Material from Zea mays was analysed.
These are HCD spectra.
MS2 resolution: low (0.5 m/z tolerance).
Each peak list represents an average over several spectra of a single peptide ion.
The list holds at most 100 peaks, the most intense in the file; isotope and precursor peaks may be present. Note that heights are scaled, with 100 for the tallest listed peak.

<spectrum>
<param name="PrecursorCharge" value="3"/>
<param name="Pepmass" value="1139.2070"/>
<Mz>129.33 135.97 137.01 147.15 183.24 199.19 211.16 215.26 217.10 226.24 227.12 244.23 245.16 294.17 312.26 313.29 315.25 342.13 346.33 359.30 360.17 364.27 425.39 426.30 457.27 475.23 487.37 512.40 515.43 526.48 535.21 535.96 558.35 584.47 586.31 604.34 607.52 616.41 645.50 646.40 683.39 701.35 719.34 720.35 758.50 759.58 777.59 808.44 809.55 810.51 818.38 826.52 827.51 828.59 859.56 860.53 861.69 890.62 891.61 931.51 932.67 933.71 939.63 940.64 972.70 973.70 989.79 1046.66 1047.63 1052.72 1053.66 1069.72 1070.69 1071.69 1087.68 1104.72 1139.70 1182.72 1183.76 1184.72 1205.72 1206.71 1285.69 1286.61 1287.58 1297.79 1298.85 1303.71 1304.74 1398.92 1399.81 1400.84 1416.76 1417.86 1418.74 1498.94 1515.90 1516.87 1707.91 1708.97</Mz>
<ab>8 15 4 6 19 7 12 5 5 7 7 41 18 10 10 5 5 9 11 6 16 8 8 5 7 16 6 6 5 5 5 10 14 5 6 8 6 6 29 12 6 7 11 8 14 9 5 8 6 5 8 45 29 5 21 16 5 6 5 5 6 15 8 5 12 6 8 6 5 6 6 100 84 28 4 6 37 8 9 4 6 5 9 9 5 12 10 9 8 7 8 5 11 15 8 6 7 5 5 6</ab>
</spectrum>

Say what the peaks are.
147.15 -> y1, 244.23 -> y2, 359.30 -> y3, 487.37 -> y4, 558.35 -> y5, 645.50 -> y6, 758.50 -> y7, 859.56 -> y8, 972.70 -> y9, 1069.72 -> y10, 1182.72 -> y11, 1297.79 -> y12, 217.10 -> b2, 364.27 -> b3, 584.47 -> b5, 1046.66 -> b9, 1515.90 -> b14, 226.24 -> y2-H2O, 1052.72 -> y10-NH3, 199.19 -> b2-H2O, 1285.69 -> b12-H2O, 1303.71 -> b12 or y24^2, 1416.76 -> b13 or y26^2, 646.40 -> y6 M+1, 973.70 -> y9 M+1, 1070.69 -> y10 M+1, 1286.61 -> b12-H2O M+1, 1298.85 -> y12 M+1, 1516.87 -> b14 M+1

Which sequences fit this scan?
ESFYGPEVHGTVIVDEDDEDLPLTLSAQDPK (confidence 99%)

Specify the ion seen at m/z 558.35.
Assignment for m/z 558.35: y5, i.e. the last 5 residues (AQDPK), charge 1+.